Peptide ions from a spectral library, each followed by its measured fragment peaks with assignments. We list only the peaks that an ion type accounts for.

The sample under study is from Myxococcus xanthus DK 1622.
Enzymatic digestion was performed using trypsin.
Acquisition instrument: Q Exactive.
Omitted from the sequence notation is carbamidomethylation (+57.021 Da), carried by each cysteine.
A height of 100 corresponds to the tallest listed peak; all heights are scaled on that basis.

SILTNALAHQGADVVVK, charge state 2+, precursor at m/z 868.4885
mz=129.1024 int=55 y1-H2O
mz=130.0867 int=25 y1-NH3
mz=147.1127 int=56 y1
mz=173.1287 int=72 a2
mz=187.1446 int=8 int(LT-CO)
mz=201.1235 int=100 b2
mz=215.1390 int=21 int(LT)
mz=216.0978 int=8 int(TN)
mz=228.1714 int=8 y2-H2O
mz=246.1812 int=78 y2
mz=287.1350 int=8 int(TNA)
mz=314.2077 int=28 b3
mz=329.1820 int=8 int(LTN)
mz=345.2548 int=15 y3
mz=397.2458 int=7 b4-H2O
mz=400.2177 int=9 int(LTNA)
mz=415.2561 int=17 b4
mz=444.3171 int=26 y4
mz=582.3246 int=31 b6-H2O
mz=583.3151 int=16 b6-NH3
mz=600.3375 int=26 b6
mz=638.3185 int=7 b13-NH3++
mz=646.8340 int=22 b13++
mz=647.3346 int=23 b13++ isotope
mz=687.4078 int=33 y7
mz=711.8910 int=16 y14++
mz=737.3951 int=7 b15-NH3++
mz=768.4349 int=23 y15++
mz=768.9346 int=24 y15++ isotope
mz=798.4360 int=13 y8-NH3
mz=815.4601 int=21 y8
mz=859.9830 int=18 precursor-NH3++
mz=921.5200 int=14 b9
mz=952.5207 int=62 y9
mz=1023.5594 int=58 y10
mz=1049.5735 int=9 b10
mz=1136.6371 int=30 y11
mz=1177.6128 int=13 b12
mz=1207.6799 int=14 y12
mz=1292.6655 int=31 b13
mz=1321.7281 int=23 y13
mz=1391.7408 int=22 b14
mz=1422.7665 int=24 y14
mz=1490.7947 int=29 b15
Confidence in the match: 0.99

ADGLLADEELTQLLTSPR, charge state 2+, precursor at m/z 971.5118
mz=143.1184 int=8 int(GL-CO)
mz=171.1130 int=7 int(GL)
mz=175.1191 int=18 y1
mz=185.1281 int=6 int(LA)
mz=187.0718 int=8 b2
mz=244.0928 int=46 b3
mz=272.1715 int=31 y2
mz=284.1963 int=14 int(GLL)
mz=286.1394 int=29 int(DGL)
mz=300.1559 int=10 int(LAD)
mz=329.1820 int=51 a4
mz=339.1671 int=9 b4-H2O
mz=357.1768 int=48 b4
mz=359.2041 int=43 y3
mz=399.2206 int=15 int(DGLL)
mz=442.2660 int=25 a5
mz=452.2522 int=9 b5-H2O
mz=460.2514 int=39 y4
mz=470.2603 int=26 b5
mz=513.3038 int=7 a6
mz=541.2986 int=9 b6
mz=573.3359 int=33 y5
mz=686.4233 int=25 y6
mz=814.4779 int=29 y7
mz=914.4044 int=5 b9
mz=915.5302 int=40 y8
mz=1028.6125 int=33 y9
mz=1157.6550 int=31 y10
mz=1268.6852 int=6 y11-H2O
mz=1286.6927 int=37 y11
mz=1401.7242 int=85 y12
mz=1454.7526 int=7 y13-H2O
mz=1472.7595 int=100 y13
mz=1585.8434 int=32 y14
Confidence in the match: 0.99

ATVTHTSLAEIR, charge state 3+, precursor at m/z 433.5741
mz=102.0555 int=12 immonium E
mz=110.0717 int=100 immonium H
mz=145.0973 int=47 a2
mz=158.0923 int=12 y1-NH3
mz=173.0923 int=37 b2
mz=175.1191 int=65 y1
mz=271.1765 int=11 y2-NH3
mz=288.2030 int=50 y2
mz=338.1834 int=15 int(VTH)
mz=417.2466 int=19 y3
mz=454.7511 int=21 y8-H2O++
mz=463.7563 int=19 y8++
mz=488.2825 int=24 y4
mz=505.2760 int=14 y9-H2O++
mz=514.2812 int=14 y9++
mz=563.8090 int=10 y10++
mz=601.3652 int=11 y5
mz=688.3990 int=34 y6
mz=789.4472 int=45 y7
Confidence in the match: 0.99

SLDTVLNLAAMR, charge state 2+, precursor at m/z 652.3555
mz=173.1285 int=100 a2
mz=175.1191 int=14 y1
mz=183.1127 int=2 b2-H2O
mz=189.0871 int=3 int(DT-CO)
mz=201.1234 int=52 b2
mz=217.0820 int=13 int(DT)
mz=228.1347 int=3 int(LN)
mz=229.1178 int=6 int(LD)
mz=298.1390 int=10 b3-H2O
mz=306.1595 int=3 y2
mz=316.1505 int=24 b3
mz=377.1964 int=9 y3
mz=399.1873 int=17 b4-H2O
mz=417.1965 int=12 b4
mz=448.2340 int=16 y4
mz=498.2545 int=7 b5-H2O
mz=516.2659 int=3 b5
mz=561.3174 int=9 y5
mz=675.3605 int=35 y6
mz=771.4187 int=3 y7-NH3
mz=788.4440 int=74 y7
mz=887.5099 int=20 y8
mz=988.5595 int=19 y9
mz=1085.5775 int=3 y10-H2O
mz=1103.5875 int=34 y10
Confidence in the match: 0.99

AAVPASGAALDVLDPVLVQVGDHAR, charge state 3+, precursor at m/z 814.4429
mz=169.0971 int=25 int(PA)
mz=169.1334 int=18 int(VP-CO)
mz=175.1189 int=8 y1
mz=197.1284 int=32 int(VP)
mz=229.1181 int=15 int(LD)
mz=242.1497 int=19 b3
mz=246.1560 int=7 y2
mz=256.1289 int=18 int(PAS)
mz=287.1350 int=9 int(ASGA)
mz=300.1552 int=16 int(ALD)
mz=310.2122 int=11 int(PVL)
mz=313.1506 int=9 int(PASG)
mz=328.1873 int=10 int(LDV)
mz=383.2186 int=32 y3
mz=391.7028 int=9 y7++
mz=441.2305 int=9 y8++
mz=443.2124 int=7 int(DVLD)
mz=455.2244 int=27 int(PASGAA)
mz=497.7753 int=10 y9++
mz=554.2877 int=25 b7
mz=555.2629 int=49 y5
mz=595.8351 int=40 y11++
mz=653.3484 int=11 y12++
mz=654.3314 int=37 y6
mz=709.8914 int=9 y13++
mz=734.0617 int=15 y22+++
mz=764.3867 int=10 y7-H2O
mz=765.3651 int=10 y7-NH3
mz=782.3936 int=83 y7
mz=816.9355 int=7 y15++
mz=881.4582 int=58 y8
mz=909.0002 int=7 y17++
mz=994.5424 int=44 y9
mz=1016.5443 int=10 y20++
mz=1093.6078 int=9 y10
mz=1100.5894 int=21 y22++
mz=1190.6622 int=100 y11
mz=1305.6881 int=44 y12
mz=1418.7751 int=27 y13
mz=1517.8434 int=9 y14
mz=1632.8730 int=12 y15
Confidence in the match: 0.99